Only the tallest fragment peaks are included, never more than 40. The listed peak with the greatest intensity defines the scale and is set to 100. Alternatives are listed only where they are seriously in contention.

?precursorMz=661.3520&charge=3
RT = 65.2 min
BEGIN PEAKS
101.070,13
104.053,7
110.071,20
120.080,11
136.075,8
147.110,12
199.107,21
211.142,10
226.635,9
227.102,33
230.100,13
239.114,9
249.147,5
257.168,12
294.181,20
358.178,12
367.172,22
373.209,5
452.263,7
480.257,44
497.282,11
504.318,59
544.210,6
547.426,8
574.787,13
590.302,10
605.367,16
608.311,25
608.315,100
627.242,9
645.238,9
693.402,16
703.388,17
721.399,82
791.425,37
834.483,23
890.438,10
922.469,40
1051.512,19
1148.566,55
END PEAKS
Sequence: HTQIQILPEMGETPLFK 99%
Bond coverage: 13 of 16; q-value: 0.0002; Protein match: Gelsolin (GSN, A0AAD8CRW3); Stretches of unproven order: H1-T2, G11-E12, P14-L15
Fragment matches: 101.07 imm. Q; 104.05 imm. M; 110.07 imm. H; 120.08 imm. F; 147.11 y(1); 199.11 internal-TP; 211.14 internal-LP; 227.10 internal-PE; 239.11 b(2); 294.18 y(2); 367.17 b(3); 452.26 a(4); 480.26 b(4); 504.32 y(4); 544.21 internal-PEMGE; 574.79 y(10)^2; 590.30 b(5)-H2O; 605.37 y(5); 608.32 b(5); 693.40 a(6); 703.39 b(6)-H2O; 721.40 b(6); 791.43 y(7); 834.48 b(7); 922.47 y(8); 1051.51 y(9); 1148.57 y(10)

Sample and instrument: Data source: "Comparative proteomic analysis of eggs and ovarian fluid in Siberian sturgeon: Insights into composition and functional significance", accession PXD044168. The specimen is from Acipenser baerii. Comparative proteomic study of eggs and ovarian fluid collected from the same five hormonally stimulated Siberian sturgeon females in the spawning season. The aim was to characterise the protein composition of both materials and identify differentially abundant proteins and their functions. The sample was digested using trypsin. The instrument in this experiment was Orbitrap Exploris 480.